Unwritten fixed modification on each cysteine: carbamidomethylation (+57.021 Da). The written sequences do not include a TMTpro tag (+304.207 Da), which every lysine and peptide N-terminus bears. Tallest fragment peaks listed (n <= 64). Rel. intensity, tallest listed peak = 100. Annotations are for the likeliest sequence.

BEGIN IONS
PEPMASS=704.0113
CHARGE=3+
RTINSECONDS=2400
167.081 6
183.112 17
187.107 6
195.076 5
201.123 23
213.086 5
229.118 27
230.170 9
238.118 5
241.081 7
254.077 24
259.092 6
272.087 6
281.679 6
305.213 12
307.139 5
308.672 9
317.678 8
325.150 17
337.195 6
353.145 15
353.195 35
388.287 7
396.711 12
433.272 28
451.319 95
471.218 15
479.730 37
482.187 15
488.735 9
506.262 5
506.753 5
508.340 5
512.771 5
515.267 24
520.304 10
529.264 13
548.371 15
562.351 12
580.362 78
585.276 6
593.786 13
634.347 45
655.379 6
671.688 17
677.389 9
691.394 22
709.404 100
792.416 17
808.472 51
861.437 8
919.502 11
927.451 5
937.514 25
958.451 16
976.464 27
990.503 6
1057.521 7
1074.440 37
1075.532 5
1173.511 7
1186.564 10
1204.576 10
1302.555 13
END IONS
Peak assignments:
201.12,int(VE-CO)
229.12,int(VE)
241.08,int(EE-H2O)
259.09,int(EE)
281.68,y2-H2O++
305.21,tag ion
433.27,b1
451.32,y1
520.30,b2
562.35,y2-H2O
580.36,y2
634.35,b3
691.39,y3-H2O
709.40,y3
792.42,b5
808.47,y4
861.44,b6-H3PO4
919.50,y5-H2O
937.51,y5
976.46,b7-H3PO4
1074.44,b7
1075.53,b8-H3PO4
1173.51,b8
1204.58,b9-H3PO4
1302.56,b9
Interpretation: QSNASS[+79.9663]DVEVEEK
Assignment confidence: 98%
Other possibilities: none found
Molecular formula: C72[13C]14H143N18[15N]4O36P
Mass error: -0.2 ppm
Share of listed intensity explained: 61%
Bonds covered: 10 of 12
Protein match: PC4 and SFRS1-interacting protein (PSIP1, O75475)
Position in protein: 101-113
Species: Homo sapiens

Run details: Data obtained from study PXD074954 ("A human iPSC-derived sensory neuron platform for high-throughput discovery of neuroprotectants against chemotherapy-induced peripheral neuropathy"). This sample is of Homo sapiens origin. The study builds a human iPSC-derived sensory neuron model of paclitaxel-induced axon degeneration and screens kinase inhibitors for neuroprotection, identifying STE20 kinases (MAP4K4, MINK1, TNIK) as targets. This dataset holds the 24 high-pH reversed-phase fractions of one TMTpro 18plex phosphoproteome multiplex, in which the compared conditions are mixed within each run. The protease used was trypsin. The peptide ions were fragmented by HCD; the mass spectrometer was Orbitrap Ascend.